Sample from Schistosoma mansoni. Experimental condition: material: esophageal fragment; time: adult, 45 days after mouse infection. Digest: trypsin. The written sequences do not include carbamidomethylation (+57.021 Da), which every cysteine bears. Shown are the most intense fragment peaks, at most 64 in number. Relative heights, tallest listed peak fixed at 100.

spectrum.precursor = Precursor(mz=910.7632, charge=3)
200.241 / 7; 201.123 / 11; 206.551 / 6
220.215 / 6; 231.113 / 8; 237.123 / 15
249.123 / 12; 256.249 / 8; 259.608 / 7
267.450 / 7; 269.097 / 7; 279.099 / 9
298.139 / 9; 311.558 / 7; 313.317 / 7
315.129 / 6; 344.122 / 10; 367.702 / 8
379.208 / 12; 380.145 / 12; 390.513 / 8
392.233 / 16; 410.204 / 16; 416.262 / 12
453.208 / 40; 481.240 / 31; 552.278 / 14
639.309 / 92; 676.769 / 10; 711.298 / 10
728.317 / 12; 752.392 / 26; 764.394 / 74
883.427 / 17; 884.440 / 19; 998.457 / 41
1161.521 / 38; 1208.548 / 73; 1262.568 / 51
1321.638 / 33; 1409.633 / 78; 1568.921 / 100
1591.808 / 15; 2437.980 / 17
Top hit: APPTNPSVTNNDIFTYDMLSVYDR - 99%
Bonds covered: 12 of 23
Annotated peaks: 201.123 = int(VT), 231.113 = int(FT-H2O), 249.123 = int(FT), 279.099 = int(YD), 344.122 = int(NND), 380.145 = int(TYD), 410.204 = int(PPTN), 453.208 = y3, 481.240 = b5, 552.278 = y4, 639.309 = y5, 752.392 = y6, 764.394 = b8, 883.427 = y7, 998.457 = y8, 1161.521 = y9, 1208.548 = b12, 1262.568 = y10, 1321.638 = b13, 1409.633 = y11